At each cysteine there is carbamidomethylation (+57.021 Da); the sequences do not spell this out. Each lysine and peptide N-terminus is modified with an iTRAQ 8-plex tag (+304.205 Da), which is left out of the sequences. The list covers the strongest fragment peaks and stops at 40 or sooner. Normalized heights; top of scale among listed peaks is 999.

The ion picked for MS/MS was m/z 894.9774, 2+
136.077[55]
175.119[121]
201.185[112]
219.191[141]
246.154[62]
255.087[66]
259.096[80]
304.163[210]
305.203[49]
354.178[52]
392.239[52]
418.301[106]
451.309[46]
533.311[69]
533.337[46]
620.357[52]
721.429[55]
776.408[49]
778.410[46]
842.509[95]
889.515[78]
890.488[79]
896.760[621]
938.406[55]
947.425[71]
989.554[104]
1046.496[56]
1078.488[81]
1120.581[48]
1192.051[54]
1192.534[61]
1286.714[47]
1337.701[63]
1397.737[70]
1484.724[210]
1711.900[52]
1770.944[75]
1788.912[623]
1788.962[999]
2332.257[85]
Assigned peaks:
- 136.077: Y immonium
- 175.119: y1+
- 246.154: y2+
- 392.239: b1+
- 842.509: y8+
- 947.425: b5+
- 1046.496: b6+
- 1120.581: y10+
- 1397.737: b10-NH3+
- 1788.912: p+
Peptide matches:
  SNYYDVLLAAEAR	0.90
Modified residues: only the fixed ones
Formula: C73[13C]7H125N20[15N]O25
Calculated monoisotopic mass: 1787.9361 Da
Precursor error: +2.3 ppm
Backbone bonds with an ion: 6 of 12
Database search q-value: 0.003
Protein match: Ribonuclease (Ahy_A08g041069, A0A445C1J4)
Measured neutral mass: 1787.940 Da
Order not shown by the fragments: N2-Y3, Y4-D5, L7-E11

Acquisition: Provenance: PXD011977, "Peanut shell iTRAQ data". The sample originates from Arachis hypogaea. Recorded for this sample: run type: fraction series; material: shell; extract: high-pH reversed-phase peptide fraction; itraq channels: mixed treatment conditions. The enzyme used for digestion was trypsin. Measurements were performed with TripleTOF 5600 as the instrument.